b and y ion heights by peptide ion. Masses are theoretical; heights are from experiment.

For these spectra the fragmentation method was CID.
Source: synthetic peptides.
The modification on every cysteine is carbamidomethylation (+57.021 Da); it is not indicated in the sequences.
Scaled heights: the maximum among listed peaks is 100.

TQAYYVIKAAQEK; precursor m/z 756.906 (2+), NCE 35
230.114 18 b2
276.155 6 y2
301.151 36 b3
404.214 6 y3
443.771 2 y8++
464.214 14 b4
475.251 24 y4
519.785 1 b9++
525.303 8 y9++
546.288 66 y5
555.303 2 b10++
606.835 22 y10++
619.332 1 b11++
627.277 14 b5
642.353 97 y11++
674.383 70 y6
683.854 3 b12++
706.383 11 y12++
726.346 26 b6
787.467 81 y7
839.430 16 b7
886.536 80 y8
967.525 5 b8
1038.562 16 b9
1049.599 100 y9
1109.599 17 b10
1212.662 47 y10
1237.658 11 b11
1283.699 58 y11
1366.700 10 b12

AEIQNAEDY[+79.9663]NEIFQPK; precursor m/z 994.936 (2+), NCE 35
314.171 3 b3
372.224 21 y3
442.230 10 b4
519.293 52 y4
556.273 14 b5
627.310 28 b6
632.377 39 y5
681.784 3 y10++
717.303 4 y11++
756.352 13 b7
761.419 16 y6
774.324 7 y12++
838.354 55 y13++
871.379 16 b8
875.462 37 y7
894.896 89 y14++
959.417 5 y15++
1114.409 11 b9
1118.492 46 y8
1228.452 9 b10
1233.519 100 y9
1357.494 29 b11
1362.561 53 y10
1433.599 87 y11
1470.578 38 b12
1547.641 90 y12
1617.647 38 b13
1675.700 1 y13
1745.705 74 b14

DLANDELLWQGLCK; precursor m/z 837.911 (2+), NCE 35
300.155 2 b3
307.143 12 y2
414.198 2 b4
420.228 5 y3
477.249 43 y4
529.225 3 b5
605.308 42 y5
658.268 6 b6
688.337 5 y11++
723.856 20 y12++
771.352 22 b7
780.398 2 y13++
791.387 100 y6
884.436 43 b8
904.471 48 y7
1017.555 19 y8
1070.515 32 b9
1146.598 10 y9
1198.574 30 b10
1255.595 6 b11
1261.625 11 y10
1368.679 14 b12
1375.667 9 y11
1446.705 1 y12
1528.710 7 b13

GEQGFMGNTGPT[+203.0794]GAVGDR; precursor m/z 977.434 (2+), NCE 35
290.146 1 y2
315.130 12 b3
347.167 100 y3
372.151 5 b4
446.236 56 y4
517.273 24 y5
519.220 33 b5
567.275 3 y10++
574.294 63 y6
624.297 3 y11++
650.260 75 b6
652.807 5 y12++
707.282 27 b7
718.328 32 y13++
791.862 6 y14++
820.373 10 y15++
821.325 42 b8
878.421 14 y7
884.402 28 y16++
922.372 74 b9
948.923 24 y17++
1032.496 72 y9
1076.447 3 b11
1133.543 29 y10
1247.586 20 y11
1304.608 56 y12
1380.574 36 b12
1435.648 33 y13
1437.595 18 b13
1508.632 4 b14
1582.717 2 y14
1607.701 9 b15
1639.738 2 y15
1767.797 1 y16
1779.749 6 b17

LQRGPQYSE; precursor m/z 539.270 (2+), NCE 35
235.092 51 y2
242.150 9 b2
398.156 63 y3
422.227 22 b7++
455.272 12 b4
465.743 65 b8++
482.728 11 y8++
526.214 3 y4
552.325 2 b5
623.267 10 y5
680.289 100 y6
836.390 39 y7
843.447 72 b7
930.479 11 b8
964.448 2 y8

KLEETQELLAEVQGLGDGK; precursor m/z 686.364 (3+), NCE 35
204.134 7 y2
242.186 1 b2
301.163 2 b5++
319.161 20 y3
337.677 2 y7++
371.229 4 b3
376.183 29 y4
387.211 4 y8++
429.714 3 b7++
451.733 2 y9++
486.256 9 b8++
487.251 10 y10++
489.267 11 y5
500.271 4 b4
542.798 20 b9++
543.793 5 y11++
546.288 100 y6
578.316 26 b10++
600.335 3 y12++
601.319 11 b5
642.838 40 b11++
664.856 4 y13++
674.347 46 y7
692.372 20 b12++
728.886 2 y14++
729.378 3 b6
756.401 77 b13++
773.415 28 y8
784.912 22 b14++
841.454 59 b15++
843.931 9 y16++
858.420 12 b7
869.965 62 b16++
902.458 26 y9
927.478 44 b17++
955.989 12 b18++
964.994 2 y18++
971.504 16 b8
973.495 31 y10
1084.589 15 b9
1086.579 6 y11
1155.626 6 b10
1284.668 7 b11
1383.737 1 b12

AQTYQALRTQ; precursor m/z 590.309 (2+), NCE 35
200.103 13 b2
248.124 36 y2
294.677 1 y5++
301.151 9 b3
358.706 2 y6++
404.225 100 y3
440.238 3 y7++
464.214 10 b4
466.751 7 b8++
490.762 12 y8++
517.309 45 y4
554.791 9 y9++
663.310 16 b6
716.405 39 y6
776.394 54 b7
879.468 32 y7
932.495 94 b8
980.516 53 y8
1033.542 24 b9

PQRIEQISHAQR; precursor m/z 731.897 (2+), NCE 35
226.119 9 b2
303.178 6 y2
374.215 9 y3
382.220 23 b3
433.248 2 b7++
476.764 4 b8++
495.304 13 b4
511.274 17 y4
545.294 23 b9++
580.812 23 b10++
598.306 43 y5
619.342 32 y10++
624.346 96 b5
644.841 45 b11++
683.371 30 y11++
711.390 23 y6
752.405 15 b6
839.448 100 y7
865.489 32 b7
952.521 19 b8
968.491 34 y8
1081.575 55 y9
1089.580 21 b9
1160.617 21 b10
1288.676 47 b11

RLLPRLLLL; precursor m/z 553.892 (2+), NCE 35
245.186 14 y2
270.192 3 b2
318.719 15 b5++
358.270 3 y3
375.261 6 b6++
383.277 11 b3
419.300 2 y7++
431.803 22 b7++
471.354 3 y4
475.842 4 y8++
480.329 13 b4
488.345 100 b8++
627.455 1 y5
636.430 3 b5
724.508 21 y6
749.514 3 b6
837.592 18 y7
862.599 13 b7
950.676 26 y8
975.683 9 b8

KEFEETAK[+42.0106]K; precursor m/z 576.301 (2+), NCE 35
258.145 7 b2
317.218 13 y2
382.677 6 b6++
388.255 13 y3
405.213 6 b3
447.732 1 y7++
489.303 30 y4
503.248 4 b8++
512.253 4 y8++
534.256 10 b4
618.346 27 y5
663.298 8 b5
747.388 21 y6
764.346 4 b6
835.383 11 b7
894.457 95 y7
1005.489 46 b8
1023.499 100 y8

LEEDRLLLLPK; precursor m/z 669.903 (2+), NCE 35
243.134 2 b2
244.166 31 y2
357.250 8 y3
426.805 5 y7++
470.334 4 y4
484.319 8 y8++
487.203 2 b4
491.782 2 b8++
548.840 13 y9++
583.418 1 y5
613.361 2 y10++
643.305 1 b5
696.502 1 y6
756.389 2 b6
852.603 7 y7
869.473 10 b7
967.630 1 y8
982.557 25 b8
1095.641 100 b9
1096.672 54 y9

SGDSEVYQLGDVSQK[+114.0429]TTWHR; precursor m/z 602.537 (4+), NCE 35
260.088 3 b3
312.178 2 y2
347.120 3 b4
357.521 2 y7+++
419.555 4 y9+++
457.897 7 y10+++
471.749 5 y6++
476.162 6 b5
476.904 7 y11+++
498.257 6 y3
514.599 13 y12+++
535.778 3 y7++
557.285 17 y13+++
575.231 19 b6
579.294 11 y8++
611.639 5 y14+++
628.828 10 y9++
644.662 8 y15+++
686.342 20 y10++
687.676 9 y16+++
700.353 2 y5
714.853 100 y11++
716.687 19 y17+++
738.294 10 b7
745.010 1 b19+++
755.029 30 y18+++
771.395 46 y12++
774.037 10 y19+++
835.424 13 y13++
866.353 20 b8
916.956 5 y14++
966.490 3 y15++
979.437 1 b9